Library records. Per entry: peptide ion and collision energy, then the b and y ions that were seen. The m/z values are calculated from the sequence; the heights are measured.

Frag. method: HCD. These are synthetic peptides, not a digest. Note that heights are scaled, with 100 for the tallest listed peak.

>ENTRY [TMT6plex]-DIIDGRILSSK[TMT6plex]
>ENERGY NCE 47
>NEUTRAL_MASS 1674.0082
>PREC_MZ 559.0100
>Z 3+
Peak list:
productMz = 345.197 | rel = 100 | assignment = b(1)
productMz = 376.276 | rel = 27 | assignment = y(1)
productMz = 450.261 | rel = 8 | assignment = b(6)++
productMz = 458.281 | rel = 56 | assignment = b(2)
productMz = 463.308 | rel = 28 | assignment = y(2)
productMz = 495.319 | rel = 31 | assignment = y(7)++
productMz = 506.803 | rel = 1 | assignment = b(7)++
productMz = 550.340 | rel = 45 | assignment = y(3)
productMz = 571.365 | rel = 27 | assignment = b(3)
productMz = 609.374 | rel = 1 | assignment = y(9)++
productMz = 663.424 | rel = 25 | assignment = y(4)
productMz = 665.916 | rel = 2 | assignment = y(10)++
productMz = 686.392 | rel = 38 | assignment = b(4)
productMz = 743.414 | rel = 9 | assignment = b(5)
productMz = 776.508 | rel = 8 | assignment = y(5)

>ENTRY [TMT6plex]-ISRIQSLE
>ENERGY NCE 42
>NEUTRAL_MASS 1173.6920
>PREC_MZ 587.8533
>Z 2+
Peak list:
productMz = 148.060 | rel = 78 | assignment = y(1)
productMz = 261.145 | rel = 50 | assignment = y(2)
productMz = 343.254 | rel = 100 | assignment = b(1)
productMz = 350.239 | rel = 25 | assignment = b(4)++
productMz = 414.269 | rel = 39 | assignment = b(5)++
productMz = 430.286 | rel = 28 | assignment = b(2)
productMz = 457.785 | rel = 67 | assignment = b(6)++
productMz = 514.327 | rel = 19 | assignment = b(7)++
productMz = 699.471 | rel = 28 | assignment = b(4)
productMz = 832.452 | rel = 47 | assignment = y(7)
productMz = 914.562 | rel = 25 | assignment = b(6)

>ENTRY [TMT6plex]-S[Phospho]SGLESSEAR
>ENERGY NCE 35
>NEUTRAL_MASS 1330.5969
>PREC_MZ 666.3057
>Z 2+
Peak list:
productMz = 175.119 | rel = 67 | assignment = y(1)
productMz = 246.156 | rel = 100 | assignment = y(2)
productMz = 397.169 | rel = 24 | assignment = b(1)
productMz = 462.231 | rel = 8 | assignment = y(4)
productMz = 541.222 | rel = 9 | assignment = b(3)
productMz = 549.263 | rel = 36 | assignment = y(5)
productMz = 654.306 | rel = 12 | assignment = b(4)
productMz = 678.305 | rel = 13 | assignment = y(6)
productMz = 783.349 | rel = 14 | assignment = b(5)
productMz = 791.389 | rel = 8 | assignment = y(7)
productMz = 848.411 | rel = 14 | assignment = y(8)
productMz = 935.443 | rel = 26 | assignment = y(9)
productMz = 1086.455 | rel = 11 | assignment = b(8)
productMz = 1157.492 | rel = 7 | assignment = b(9)

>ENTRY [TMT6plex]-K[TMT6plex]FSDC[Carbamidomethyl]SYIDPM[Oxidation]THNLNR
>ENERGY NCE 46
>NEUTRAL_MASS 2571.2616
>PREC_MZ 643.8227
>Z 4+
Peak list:
productMz = 175.119 | rel = 30 | assignment = y(1)
productMz = 289.162 | rel = 6 | assignment = y(2)
productMz = 294.218 | rel = 7 | assignment = b(1)++
productMz = 327.178 | rel = 14 | assignment = y(5)++
productMz = 367.752 | rel = 8 | assignment = b(2)++
productMz = 377.701 | rel = 4 | assignment = y(6)++
productMz = 402.246 | rel = 15 | assignment = y(3)
productMz = 411.268 | rel = 10 | assignment = b(3)++
productMz = 451.219 | rel = 2 | assignment = y(7)++
productMz = 468.781 | rel = 100 | assignment = b(4)++
productMz = 499.745 | rel = 1 | assignment = y(8)++
productMz = 516.289 | rel = 40 | assignment = y(4)
productMz = 548.797 | rel = 40 | assignment = b(5)++
productMz = 587.428 | rel = 7 | assignment = b(1)
productMz = 592.313 | rel = 45 | assignment = b(6)++
productMz = 653.348 | rel = 26 | assignment = y(5)
productMz = 673.844 | rel = 13 | assignment = b(7)++
productMz = 730.386 | rel = 3 | assignment = b(8)++
productMz = 734.497 | rel = 2 | assignment = b(2)
productMz = 754.395 | rel = 23 | assignment = y(6)
productMz = 787.900 | rel = 13 | assignment = b(9)++
productMz = 936.555 | rel = 8 | assignment = b(4)
productMz = 998.484 | rel = 3 | assignment = y(8)
productMz = 1096.586 | rel = 3 | assignment = b(5)
productMz = 1113.511 | rel = 1 | assignment = y(9)
productMz = 1183.618 | rel = 4 | assignment = b(6)
productMz = 1346.682 | rel = 1 | assignment = b(7)

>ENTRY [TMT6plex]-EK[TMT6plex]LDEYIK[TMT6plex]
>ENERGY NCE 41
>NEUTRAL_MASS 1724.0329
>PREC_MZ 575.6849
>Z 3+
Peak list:
productMz = 358.739 | rel = 10 | assignment = b(2)++
productMz = 359.213 | rel = 15 | assignment = b(1)
productMz = 376.276 | rel = 52 | assignment = y(1)
productMz = 415.281 | rel = 7 | assignment = b(3)++
productMz = 472.794 | rel = 100 | assignment = b(4)++
productMz = 489.360 | rel = 25 | assignment = y(2)
productMz = 537.316 | rel = 46 | assignment = b(5)++
productMz = 618.847 | rel = 35 | assignment = b(6)++
productMz = 652.423 | rel = 23 | assignment = y(3)
productMz = 675.389 | rel = 9 | assignment = b(7)++
productMz = 683.921 | rel = 16 | assignment = y(7)++
productMz = 716.471 | rel = 4 | assignment = b(2)
productMz = 781.466 | rel = 32 | assignment = y(4)
productMz = 896.493 | rel = 15 | assignment = y(5)
productMz = 944.582 | rel = 9 | assignment = b(4)
productMz = 1009.577 | rel = 8 | assignment = y(6)
productMz = 1073.624 | rel = 10 | assignment = b(5)
productMz = 1236.688 | rel = 10 | assignment = b(6)
productMz = 1349.772 | rel = 1 | assignment = b(7)

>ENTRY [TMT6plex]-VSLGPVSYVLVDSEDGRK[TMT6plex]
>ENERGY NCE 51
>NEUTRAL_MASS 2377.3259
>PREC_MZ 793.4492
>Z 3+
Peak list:
productMz = 295.203 | rel = 7 | assignment = y(3)++
productMz = 329.239 | rel = 44 | assignment = b(1)
productMz = 376.276 | rel = 34 | assignment = y(1)
productMz = 416.271 | rel = 53 | assignment = b(2)
productMz = 460.754 | rel = 2 | assignment = y(6)++
productMz = 529.355 | rel = 27 | assignment = b(3)
productMz = 586.376 | rel = 100 | assignment = b(4)
productMz = 589.398 | rel = 22 | assignment = y(3)
productMz = 683.429 | rel = 3 | assignment = b(5)
productMz = 704.425 | rel = 2 | assignment = y(4)
productMz = 782.497 | rel = 9 | assignment = b(6)
productMz = 869.529 | rel = 10 | assignment = b(7)
productMz = 920.500 | rel = 7 | assignment = y(6)
productMz = 1032.593 | rel = 2 | assignment = b(8)
productMz = 1134.595 | rel = 2 | assignment = y(8)
productMz = 1247.679 | rel = 2 | assignment = y(9)

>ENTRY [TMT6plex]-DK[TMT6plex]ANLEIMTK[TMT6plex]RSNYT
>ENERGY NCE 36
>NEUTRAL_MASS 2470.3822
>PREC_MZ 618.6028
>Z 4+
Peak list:
productMz = 345.197 | rel = 20 | assignment = b(1)
productMz = 444.271 | rel = 40 | assignment = b(4)++
productMz = 500.813 | rel = 20 | assignment = b(5)++
productMz = 565.335 | rel = 100 | assignment = b(6)++
productMz = 621.877 | rel = 60 | assignment = b(7)++
productMz = 671.871 | rel = 40 | assignment = y(9)++
productMz = 736.392 | rel = 20 | assignment = y(10)++

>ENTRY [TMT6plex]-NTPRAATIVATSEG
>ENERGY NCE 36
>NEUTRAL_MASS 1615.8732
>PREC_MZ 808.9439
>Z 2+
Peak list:
productMz = 205.082 | rel = 12 | assignment = y(2)
productMz = 292.114 | rel = 13 | assignment = y(3)
productMz = 344.213 | rel = 13 | assignment = b(1)
productMz = 393.162 | rel = 4 | assignment = y(4)
productMz = 445.261 | rel = 10 | assignment = b(2)
productMz = 471.272 | rel = 16 | assignment = b(7)++
productMz = 527.814 | rel = 41 | assignment = b(8)++
productMz = 577.348 | rel = 92 | assignment = b(9)++
productMz = 612.867 | rel = 100 | assignment = b(10)++
productMz = 663.391 | rel = 46 | assignment = b(11)++
productMz = 698.415 | rel = 19 | assignment = b(4)
productMz = 706.907 | rel = 22 | assignment = b(12)++
productMz = 771.428 | rel = 28 | assignment = b(13)++
productMz = 941.537 | rel = 9 | assignment = b(7)
productMz = 1054.621 | rel = 16 | assignment = b(8)
productMz = 1153.689 | rel = 16 | assignment = b(9)
productMz = 1172.627 | rel = 7 | assignment = y(12)
productMz = 1224.726 | rel = 19 | assignment = b(10)
productMz = 1325.774 | rel = 4 | assignment = b(11)

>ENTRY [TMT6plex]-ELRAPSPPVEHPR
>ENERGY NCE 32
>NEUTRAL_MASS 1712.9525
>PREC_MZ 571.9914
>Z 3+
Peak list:
productMz = 175.119 | rel = 35 | assignment = y(1)
productMz = 272.172 | rel = 23 | assignment = y(2)
productMz = 314.703 | rel = 36 | assignment = b(3)++
productMz = 350.221 | rel = 14 | assignment = b(4)++
productMz = 359.213 | rel = 12 | assignment = b(1)
productMz = 367.701 | rel = 11 | assignment = y(6)++
productMz = 398.748 | rel = 4 | assignment = b(5)++
productMz = 409.231 | rel = 45 | assignment = y(3)
productMz = 416.227 | rel = 59 | assignment = y(7)++
productMz = 442.264 | rel = 35 | assignment = b(6)++
productMz = 472.297 | rel = 6 | assignment = b(2)
productMz = 490.790 | rel = 4 | assignment = b(7)++
productMz = 538.273 | rel = 6 | assignment = y(4)
productMz = 588.851 | rel = 12 | assignment = b(9)++
productMz = 637.342 | rel = 8 | assignment = y(5)
productMz = 653.372 | rel = 100 | assignment = b(10)++
productMz = 678.381 | rel = 37 | assignment = y(12)++
productMz = 721.901 | rel = 65 | assignment = b(11)++
productMz = 734.394 | rel = 41 | assignment = y(6)
productMz = 770.428 | rel = 11 | assignment = b(12)++
productMz = 831.447 | rel = 52 | assignment = y(7)
productMz = 883.520 | rel = 4 | assignment = b(6)
productMz = 918.479 | rel = 7 | assignment = y(8)
productMz = 1015.532 | rel = 25 | assignment = y(9)
productMz = 1086.569 | rel = 8 | assignment = y(10)
productMz = 1305.736 | rel = 9 | assignment = b(10)

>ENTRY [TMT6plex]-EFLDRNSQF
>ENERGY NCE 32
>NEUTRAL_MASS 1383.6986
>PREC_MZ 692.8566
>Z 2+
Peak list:
productMz = 166.086 | rel = 12 | assignment = y(1)
productMz = 294.145 | rel = 7 | assignment = y(2)
productMz = 359.213 | rel = 45 | assignment = b(1)
productMz = 445.750 | rel = 23 | assignment = b(5)++
productMz = 502.772 | rel = 8 | assignment = b(6)++
productMz = 506.281 | rel = 28 | assignment = b(2)
productMz = 546.288 | rel = 22 | assignment = b(7)++
productMz = 610.317 | rel = 75 | assignment = b(8)++
productMz = 651.321 | rel = 84 | assignment = y(5)
productMz = 734.392 | rel = 100 | assignment = b(4)
productMz = 766.348 | rel = 14 | assignment = y(6)
productMz = 879.432 | rel = 23 | assignment = y(7)
productMz = 1026.500 | rel = 65 | assignment = y(8)
productMz = 1091.568 | rel = 9 | assignment = b(7)

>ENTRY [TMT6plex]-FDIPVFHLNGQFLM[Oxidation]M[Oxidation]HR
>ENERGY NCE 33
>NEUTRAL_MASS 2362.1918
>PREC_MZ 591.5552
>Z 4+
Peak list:
productMz = 156.593 | rel = 2 | assignment = y(2)++
productMz = 175.119 | rel = 18 | assignment = y(1)
productMz = 230.110 | rel = 3 | assignment = y(3)++
productMz = 303.628 | rel = 8 | assignment = y(4)++
productMz = 312.178 | rel = 14 | assignment = y(2)
productMz = 360.170 | rel = 11 | assignment = y(5)++
productMz = 377.239 | rel = 4 | assignment = b(1)
productMz = 433.704 | rel = 8 | assignment = y(6)++
productMz = 459.213 | rel = 19 | assignment = y(3)
productMz = 472.561 | rel = 10 | assignment = y(11)+++
productMz = 492.266 | rel = 77 | assignment = b(2)
productMz = 521.583 | rel = 8 | assignment = y(12)+++
productMz = 526.244 | rel = 4 | assignment = y(8)++
productMz = 543.303 | rel = 27 | assignment = b(7)++
productMz = 583.266 | rel = 9 | assignment = y(9)++
productMz = 586.957 | rel = 7 | assignment = y(14)+++
productMz = 599.845 | rel = 17 | assignment = b(8)++
productMz = 605.350 | rel = 100 | assignment = b(3)
productMz = 606.249 | rel = 44 | assignment = y(4)
productMz = 624.652 | rel = 2 | assignment = y(15)+++
productMz = 639.808 | rel = 12 | assignment = y(10)++
productMz = 656.866 | rel = 16 | assignment = b(9)++
productMz = 685.377 | rel = 30 | assignment = b(10)++
productMz = 702.402 | rel = 5 | assignment = b(4)
productMz = 708.337 | rel = 19 | assignment = y(11)++
productMz = 719.333 | rel = 16 | assignment = y(5)
productMz = 749.406 | rel = 96 | assignment = b(11)++
productMz = 781.871 | rel = 13 | assignment = y(12)++
productMz = 801.471 | rel = 39 | assignment = b(5)
productMz = 822.940 | rel = 44 | assignment = b(12)++
productMz = 866.401 | rel = 9 | assignment = y(6)
productMz = 879.482 | rel = 8 | assignment = b(13)++
productMz = 948.539 | rel = 27 | assignment = b(6)
productMz = 1165.524 | rel = 3 | assignment = y(9)
productMz = 1278.608 | rel = 1 | assignment = y(10)

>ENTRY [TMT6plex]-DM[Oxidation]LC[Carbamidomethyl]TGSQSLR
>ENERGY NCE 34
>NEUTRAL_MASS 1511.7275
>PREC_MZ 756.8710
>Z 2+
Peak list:
productMz = 175.119 | rel = 100 | assignment = y(1)
productMz = 288.203 | rel = 11 | assignment = y(2)
productMz = 345.197 | rel = 100 | assignment = b(1)
productMz = 375.235 | rel = 11 | assignment = y(3)
productMz = 492.233 | rel = 14 | assignment = b(2)
productMz = 503.294 | rel = 9 | assignment = y(4)
productMz = 590.326 | rel = 5 | assignment = y(5)
productMz = 605.317 | rel = 12 | assignment = b(3)
productMz = 647.347 | rel = 28 | assignment = y(6)
productMz = 748.395 | rel = 47 | assignment = y(7)
productMz = 765.347 | rel = 13 | assignment = b(4)
productMz = 866.395 | rel = 8 | assignment = b(5)
productMz = 908.425 | rel = 24 | assignment = y(8)
productMz = 923.416 | rel = 5 | assignment = b(6)
productMz = 1010.448 | rel = 6 | assignment = b(7)
productMz = 1021.510 | rel = 17 | assignment = y(9)
productMz = 1138.507 | rel = 5 | assignment = b(8)
productMz = 1168.545 | rel = 6 | assignment = y(10)
productMz = 1225.539 | rel = 4 | assignment = b(9)
productMz = 1338.623 | rel = 3 | assignment = b(10)

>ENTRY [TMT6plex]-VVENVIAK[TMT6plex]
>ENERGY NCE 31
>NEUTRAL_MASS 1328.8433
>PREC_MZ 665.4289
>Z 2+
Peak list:
productMz = 329.239 | rel = 100 | assignment = b(1)
productMz = 330.236 | rel = 8 | assignment = y(4)++
productMz = 376.276 | rel = 52 | assignment = y(1)
productMz = 428.307 | rel = 54 | assignment = b(2)
productMz = 447.313 | rel = 72 | assignment = y(2)
productMz = 557.350 | rel = 48 | assignment = b(3)
productMz = 560.397 | rel = 64 | assignment = y(3)
productMz = 659.465 | rel = 25 | assignment = y(4)
productMz = 671.393 | rel = 51 | assignment = b(4)
productMz = 770.461 | rel = 63 | assignment = b(5)
productMz = 773.508 | rel = 47 | assignment = y(5)
productMz = 883.545 | rel = 52 | assignment = b(6)
productMz = 902.551 | rel = 58 | assignment = y(6)
productMz = 954.582 | rel = 32 | assignment = b(7)
productMz = 1001.619 | rel = 95 | assignment = y(7)